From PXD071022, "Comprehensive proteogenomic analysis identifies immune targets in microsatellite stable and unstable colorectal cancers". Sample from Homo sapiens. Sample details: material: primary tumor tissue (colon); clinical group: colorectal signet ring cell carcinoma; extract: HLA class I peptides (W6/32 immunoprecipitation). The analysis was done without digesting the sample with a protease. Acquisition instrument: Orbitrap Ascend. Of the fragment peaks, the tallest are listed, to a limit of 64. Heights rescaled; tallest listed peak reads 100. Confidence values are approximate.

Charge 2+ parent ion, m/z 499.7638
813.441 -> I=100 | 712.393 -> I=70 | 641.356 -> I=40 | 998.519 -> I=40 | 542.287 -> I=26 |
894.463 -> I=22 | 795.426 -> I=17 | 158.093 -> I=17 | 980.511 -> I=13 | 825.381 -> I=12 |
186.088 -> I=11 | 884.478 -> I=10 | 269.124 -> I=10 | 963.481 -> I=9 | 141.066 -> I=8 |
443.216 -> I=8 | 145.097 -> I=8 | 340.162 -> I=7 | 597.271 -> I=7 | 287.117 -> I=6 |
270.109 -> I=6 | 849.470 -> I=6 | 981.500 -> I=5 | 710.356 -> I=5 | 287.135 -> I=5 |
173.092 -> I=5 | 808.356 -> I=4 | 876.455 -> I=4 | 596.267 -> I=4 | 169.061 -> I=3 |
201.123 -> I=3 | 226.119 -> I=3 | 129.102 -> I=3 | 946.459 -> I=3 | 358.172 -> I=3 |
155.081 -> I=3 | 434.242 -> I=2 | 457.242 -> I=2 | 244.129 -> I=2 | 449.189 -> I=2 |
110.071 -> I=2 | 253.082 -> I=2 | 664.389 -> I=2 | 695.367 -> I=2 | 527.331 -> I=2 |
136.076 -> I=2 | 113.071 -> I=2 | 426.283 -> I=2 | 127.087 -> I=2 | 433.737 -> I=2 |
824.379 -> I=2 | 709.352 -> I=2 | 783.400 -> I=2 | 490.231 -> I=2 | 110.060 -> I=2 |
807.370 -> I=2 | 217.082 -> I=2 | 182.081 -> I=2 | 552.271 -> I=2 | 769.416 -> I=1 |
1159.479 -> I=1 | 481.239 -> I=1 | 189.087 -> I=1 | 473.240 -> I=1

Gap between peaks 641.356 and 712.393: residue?
Gap: 71.037 | Match: alanine (A) | Residue mass: 71.037

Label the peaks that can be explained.
813.441 [y7], 712.393 [y6], 641.356 [y5], 998.519 [prec], 542.287 [y4], 795.426 [y7-18], 158.093 [a2], 186.088 [b2], 884.478 [y8], 269.124 [b3-18], 443.216 [y3], 340.162 [b4-18], 287.117 [y2], 270.109 [b3-17], 849.470 [b8], 287.135 [b3], 169.061 [b2-17], 226.119 [internal ATA-18], 358.172 [b4], 457.242 [b5], 244.129 [internal ATA], 110.071 [Imm-H], 695.367 [y6-17], 426.283 [internal AVVR], 433.737 [y8-18^2]

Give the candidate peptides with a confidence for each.
1. NATAVVRHM, 0.99
Probable second peptide in the scan: ATDIDKNGY, 2+, precursor 498.74. Ions: 173.092 [b2], 182.081 [y1], 481.239 [y4], 596.267 [y5], 709.352 [y6], 824.379 [y7]